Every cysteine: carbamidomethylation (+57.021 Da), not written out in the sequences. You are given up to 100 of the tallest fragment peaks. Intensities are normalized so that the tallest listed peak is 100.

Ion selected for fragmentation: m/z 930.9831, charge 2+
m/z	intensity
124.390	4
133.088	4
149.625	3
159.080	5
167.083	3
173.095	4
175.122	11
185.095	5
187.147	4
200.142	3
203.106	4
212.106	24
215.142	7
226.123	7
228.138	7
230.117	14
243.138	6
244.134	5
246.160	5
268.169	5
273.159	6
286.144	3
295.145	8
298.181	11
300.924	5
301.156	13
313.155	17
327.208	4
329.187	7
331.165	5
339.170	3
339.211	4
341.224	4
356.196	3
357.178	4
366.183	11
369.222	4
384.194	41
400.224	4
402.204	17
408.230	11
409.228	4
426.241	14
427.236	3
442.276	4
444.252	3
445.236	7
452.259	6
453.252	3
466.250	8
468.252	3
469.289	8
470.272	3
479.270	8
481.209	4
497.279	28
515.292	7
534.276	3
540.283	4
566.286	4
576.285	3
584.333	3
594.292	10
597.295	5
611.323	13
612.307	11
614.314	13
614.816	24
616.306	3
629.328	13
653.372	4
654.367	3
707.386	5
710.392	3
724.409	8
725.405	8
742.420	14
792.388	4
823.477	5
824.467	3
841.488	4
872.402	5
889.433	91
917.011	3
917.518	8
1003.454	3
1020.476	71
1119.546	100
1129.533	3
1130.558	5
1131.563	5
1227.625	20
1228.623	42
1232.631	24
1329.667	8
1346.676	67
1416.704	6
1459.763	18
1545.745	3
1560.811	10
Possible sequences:
1) ASAATINIVMPYYGYAR, high
Mass error: +14.8 ppm; Explained intensity: 62%; Bond coverage: 12 of 16; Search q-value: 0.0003; From protein: Ribose-phosphate pyrophosphokinase (prs, A0A1D2M0D6); Residues whose order the peaks leave open: A1-S2, N7-I8, P11-Y13
Ions assigned:
- 175.122: y1
- 246.160: y2
- 409.228: y3
- 466.250: y4
- 889.433: y7
- 1020.476: y8
- 1119.546: y9
- 1346.676: y11
- 1459.763: y12
- 1560.811: y13
- 159.080: b2
- 230.117: b3
- 301.156: b4
- 402.204: b5
- 515.292: b6
- 742.420: b8
- 841.488: b9
- 872.402: y7-17
- 1003.454: y8-17
- 212.106: b3-18
- 384.194: b5-18
- 497.279: b6-18
- 611.323: b7-18
- 612.307: b7-17
- 724.409: b8-18
- 823.477: b9-18
- 824.467: b9-17
- 273.159: a4
- 173.095: internal-AT
- 187.147: internal-TI-28
- 200.142: internal-IN-28
- 215.142: internal-TI
- 226.123: internal-AAT-18
- 228.138: internal-IN
- 244.134: internal-AAT
- 327.208: internal-NIV
- 329.187: internal-TIN
- 331.165: internal-SAAT
- 341.224: internal-INI
- 400.224: internal-ATIN
- 442.276: internal-TINI

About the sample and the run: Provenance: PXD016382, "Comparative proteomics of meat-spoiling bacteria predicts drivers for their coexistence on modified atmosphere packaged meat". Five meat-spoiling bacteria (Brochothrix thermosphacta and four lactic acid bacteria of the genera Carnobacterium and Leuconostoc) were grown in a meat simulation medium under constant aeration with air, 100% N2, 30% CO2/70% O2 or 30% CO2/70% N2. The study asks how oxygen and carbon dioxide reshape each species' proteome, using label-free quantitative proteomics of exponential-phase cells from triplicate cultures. Recorded for this sample: material: bacterial cells; medium: meat simulation medium; time: exponential growth phase. The enzyme used for digestion was trypsin. Fragmentation: HCD; instrument: Q Exactive HF-X.